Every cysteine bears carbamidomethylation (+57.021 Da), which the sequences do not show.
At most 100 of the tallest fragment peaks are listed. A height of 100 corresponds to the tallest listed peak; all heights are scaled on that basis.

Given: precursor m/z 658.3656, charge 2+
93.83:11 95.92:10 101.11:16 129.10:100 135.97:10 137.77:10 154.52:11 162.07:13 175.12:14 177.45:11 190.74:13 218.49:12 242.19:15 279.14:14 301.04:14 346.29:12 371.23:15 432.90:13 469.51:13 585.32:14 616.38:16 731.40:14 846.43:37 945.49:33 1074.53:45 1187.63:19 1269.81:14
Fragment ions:
y1 +R	175.12
y5	616.38
y6 +D	731.40
y7 +D	846.43
y8 +V	945.49
y9 +E	1074.53
y10 +L	1187.63
b2 +KL	242.19
b3 +E	371.23
b5 +VD	585.32
a1	101.11
Candidate peptides:
  KLEVDDEAKLR (secure)
Molecular formula: C56H98N16O20
Precursor error: +1.8 ppm
Backbone bonds with an ion: 7 of 10
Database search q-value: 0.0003
Organism: Chlamydomonas reinhardtii
Measured neutral mass: 1314.717 Da
Residues whose order the peaks leave open: E7-L10

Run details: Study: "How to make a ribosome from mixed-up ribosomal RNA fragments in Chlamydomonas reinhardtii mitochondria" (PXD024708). Sampled organism(s): Chlamydomonas reinhardtii. Proteolytic enzyme: trypsin. For these measurements the instrument was Q Exactive.